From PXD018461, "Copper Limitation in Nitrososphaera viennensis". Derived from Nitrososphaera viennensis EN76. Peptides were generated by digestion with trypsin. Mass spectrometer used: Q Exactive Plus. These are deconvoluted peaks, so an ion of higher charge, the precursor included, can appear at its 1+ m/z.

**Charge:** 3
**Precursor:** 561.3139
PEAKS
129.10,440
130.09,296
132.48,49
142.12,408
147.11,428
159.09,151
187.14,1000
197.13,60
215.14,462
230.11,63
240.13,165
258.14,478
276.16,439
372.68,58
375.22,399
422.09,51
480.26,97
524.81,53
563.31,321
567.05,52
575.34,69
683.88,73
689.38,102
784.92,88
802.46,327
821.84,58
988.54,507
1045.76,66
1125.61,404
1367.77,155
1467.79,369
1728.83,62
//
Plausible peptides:
1. ITTAGIHWLNSIVEK, probability 0.99
Theoretical neutral mass: 1680.9199 Da | Mass error: -0.0 ppm | Protein: Uncharacterized protein (NVIE_013300, A0A060HQW8) | Location: 151-165 | Protein's organism: Nitrososphaera viennensis | Precursor neutral mass: 1680.920 Da
Interpreted peaks: 147.11 (y1) | 276.16 (y2) | 375.22 (y3) | 575.34 (y5) | 689.38 (y6) | 802.46 (y7) | 988.54 (y8) | 1125.61 (y9) | 563.31 (y9^2+) | 683.88 (y12^2+) | 1467.79 (y13) | 784.92 (y14^2+) | 215.14 (b2) | 129.10 (y1-H2O) | 130.09 (y1-NH3) | 258.14 (y2-H2O) | 197.13 (b2-H2O) | 187.14 (a2) | 230.11 (int(TAG)) | 159.09 (imm. W)